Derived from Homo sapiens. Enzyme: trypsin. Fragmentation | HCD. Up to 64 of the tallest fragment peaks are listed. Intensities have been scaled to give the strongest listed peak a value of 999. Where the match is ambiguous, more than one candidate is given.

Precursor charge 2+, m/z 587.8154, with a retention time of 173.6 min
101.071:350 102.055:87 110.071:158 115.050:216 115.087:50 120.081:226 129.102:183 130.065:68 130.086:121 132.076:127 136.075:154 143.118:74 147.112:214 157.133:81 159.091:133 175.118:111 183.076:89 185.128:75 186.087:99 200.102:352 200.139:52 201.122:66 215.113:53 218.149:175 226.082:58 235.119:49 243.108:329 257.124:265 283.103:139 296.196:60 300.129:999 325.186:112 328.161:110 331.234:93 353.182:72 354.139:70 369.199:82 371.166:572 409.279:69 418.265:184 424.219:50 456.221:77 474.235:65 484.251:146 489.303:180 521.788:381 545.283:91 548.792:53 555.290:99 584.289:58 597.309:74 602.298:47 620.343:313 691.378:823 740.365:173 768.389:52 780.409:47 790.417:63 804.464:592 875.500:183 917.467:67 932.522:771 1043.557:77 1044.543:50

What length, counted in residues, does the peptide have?
12 residues.

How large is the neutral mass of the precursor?
1173.616 Da = 2 × (m/z − 1.00728).

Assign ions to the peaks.
imm Q at 101.071; b1 at 115.050; y1-H2O at 129.102; y1-NH3 at 130.086; y1 at 147.112; internal AI-CO at 157.133; internal AI at 185.128; internal QG at 186.087; y2-H2O at 200.139; y2-NH3 at 201.122; a2 at 215.113; y2 at 218.149; b2-NH3 at 226.082; b2 at 243.108; internal QGA at 257.124; b3-NH3 at 283.103; b3 at 300.129; y3 at 331.234; b4-NH3 at 354.139; b4 at 371.166; y4 at 418.265; b5 at 484.251; y5 at 489.303; y11-H2O 2+ at 521.788; b6 at 555.290; y6 at 620.343; y7 at 691.378; y8 at 804.464; y9 at 875.500; y10 at 932.522; y11-NH3 at 1043.557

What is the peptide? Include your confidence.
1. (carb)-AQGAIAMASIAK: near certain

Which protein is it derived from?
Proteasome adapter and scaffold protein ECM29 (ECPAS, Q5VYK3), residues 1545 to 1556.